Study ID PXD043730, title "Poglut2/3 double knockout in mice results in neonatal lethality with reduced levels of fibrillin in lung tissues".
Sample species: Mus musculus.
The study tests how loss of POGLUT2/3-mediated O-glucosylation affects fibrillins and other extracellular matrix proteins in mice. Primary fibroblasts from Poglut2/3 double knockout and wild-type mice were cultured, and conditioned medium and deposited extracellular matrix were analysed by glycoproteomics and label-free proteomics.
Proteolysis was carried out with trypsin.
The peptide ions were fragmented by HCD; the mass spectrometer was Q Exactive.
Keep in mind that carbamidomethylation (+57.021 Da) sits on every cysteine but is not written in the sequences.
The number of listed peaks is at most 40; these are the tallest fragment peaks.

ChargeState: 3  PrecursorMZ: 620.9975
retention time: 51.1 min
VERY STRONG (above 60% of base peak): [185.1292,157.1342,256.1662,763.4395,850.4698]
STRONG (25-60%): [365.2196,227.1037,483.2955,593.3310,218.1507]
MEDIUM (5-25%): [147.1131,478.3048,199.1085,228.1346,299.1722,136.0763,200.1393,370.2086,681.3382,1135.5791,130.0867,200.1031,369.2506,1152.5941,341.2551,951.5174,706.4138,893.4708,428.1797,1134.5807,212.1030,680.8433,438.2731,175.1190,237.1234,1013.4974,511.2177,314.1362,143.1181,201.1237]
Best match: LAALNPESNTSGLDIFAK, probability 0.99
Mods: none | Monoisotopic mass: 1859.9629 Da | Matched intensity: 89% | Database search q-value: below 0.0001 | Source protein: Chloride intracellular channel protein 1 (Clic1, Q9Z1Q5) | Protein positions: 96-113 | Taxon: Mus musculus
Fragment ions: 185.1292 -> b2; 157.1342 -> a2; 256.1662 -> b3; 763.4395 -> y7; 850.4698 -> y8; 365.2196 -> y3; 227.1037 -> internal PE; 483.2955 -> b5; 593.3310 -> y5; 218.1507 -> y2; 147.1131 -> y1; 478.3048 -> y4; 199.1085 -> internal PE-CO; 228.1346 -> internal LN; 299.1722 -> internal ALN; 200.1393 -> y2-H2O; 370.2086 -> internal AALN; 681.3382 -> y13-NH3^2; 1135.5791 -> y11-H2O isotope; 130.0867 -> y1-NH3; 369.2506 -> b4; 1152.5941 -> y11; 341.2551 -> a4; 951.5174 -> y9; 706.4138 -> y6; 428.1797 -> internal NPES; 1134.5807 -> y11-H2O; 212.1030 -> internal NP; 680.8433 -> y13-H2O^2; 314.1362 -> internal PES; 201.1237 -> y2-NH3